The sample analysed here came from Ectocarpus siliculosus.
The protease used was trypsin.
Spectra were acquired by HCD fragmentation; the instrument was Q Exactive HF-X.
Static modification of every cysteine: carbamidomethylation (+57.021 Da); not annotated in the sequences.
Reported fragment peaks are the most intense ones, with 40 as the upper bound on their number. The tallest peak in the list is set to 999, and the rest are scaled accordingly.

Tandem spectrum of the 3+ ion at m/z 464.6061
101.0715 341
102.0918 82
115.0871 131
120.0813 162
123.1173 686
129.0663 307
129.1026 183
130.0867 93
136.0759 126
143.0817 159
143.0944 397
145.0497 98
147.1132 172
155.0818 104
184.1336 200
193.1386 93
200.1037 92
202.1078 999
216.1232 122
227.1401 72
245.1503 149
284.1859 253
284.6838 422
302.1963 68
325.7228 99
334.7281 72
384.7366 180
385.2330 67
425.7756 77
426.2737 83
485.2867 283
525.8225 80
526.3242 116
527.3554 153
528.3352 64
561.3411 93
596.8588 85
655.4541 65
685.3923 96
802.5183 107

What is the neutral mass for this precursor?
Result 1390.796 Da; calc: (m/z − 1.00728) × 3.

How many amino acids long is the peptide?
Residue count: 14.

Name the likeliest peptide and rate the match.
GAAAATFFKPALVK
Certainty: 0.99

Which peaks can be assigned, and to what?
101.0715 -> a2, 129.0663 -> b2, 129.1026 -> y1-H2O, 147.1132 -> y1, 120.0813 -> imm(F), 527.3554 -> y5, 802.5183 -> y7, 561.3411 -> y10^2+, 130.0867 -> y1-NH3, 200.1037 -> b3, 596.8588 -> y11^2+, 525.8225 -> y9^2+, 655.4541 -> y6

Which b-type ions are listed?
b2 and b3.

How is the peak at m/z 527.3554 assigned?
The ion y5 accounts for m/z 527.3554: the last 5 residues (PALVK), charge 1+.

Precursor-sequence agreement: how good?
By calculation the m/z is 464.6064, which means an error of -0.6 ppm.